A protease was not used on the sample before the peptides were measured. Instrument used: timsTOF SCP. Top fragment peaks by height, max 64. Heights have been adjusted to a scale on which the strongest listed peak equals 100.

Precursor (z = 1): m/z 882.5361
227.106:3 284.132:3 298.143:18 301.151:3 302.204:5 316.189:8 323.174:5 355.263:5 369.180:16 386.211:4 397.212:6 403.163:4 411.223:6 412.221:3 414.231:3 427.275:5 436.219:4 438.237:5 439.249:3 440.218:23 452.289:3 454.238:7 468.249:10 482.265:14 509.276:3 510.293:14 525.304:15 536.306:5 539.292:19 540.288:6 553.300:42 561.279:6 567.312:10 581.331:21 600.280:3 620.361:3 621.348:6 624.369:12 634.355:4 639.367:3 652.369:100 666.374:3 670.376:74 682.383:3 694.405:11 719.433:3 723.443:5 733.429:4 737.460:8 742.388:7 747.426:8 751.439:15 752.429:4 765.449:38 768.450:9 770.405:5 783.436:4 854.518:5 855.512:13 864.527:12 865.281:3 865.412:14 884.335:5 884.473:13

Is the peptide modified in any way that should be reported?
None.

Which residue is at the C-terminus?
That is valine (V).

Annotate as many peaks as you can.
302.20: y3; 670.38: y7; 783.44: y8; 439.25: b4; 510.29: b5; 581.33: b6; 652.37: b7; 765.45: b8; 634.36: b7-H2O; 747.43: b8-H2O; 624.37: a7; 737.46: a8; 864.53: p-H2O; 298.14: internal-PEA; 369.18: internal-PEAA; 411.22: internal-LPEA; 440.22: internal-PEAAA; 553.30: internal-PEAAAL; 412.22: internal-LPEA M+1

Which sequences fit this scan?
VLPEAAALV
Chance of being right: 0.99

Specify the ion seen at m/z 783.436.
The annotation at m/z 783.436 is y8, which stands for the last 8 residues (LPEAAALV), charge 1+.

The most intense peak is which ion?
m/z 652.369 is identified as b7, representing the first 7 residues (VLPEAAA), charge 1+.

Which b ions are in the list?
b4, b5, b6, b7 and b8.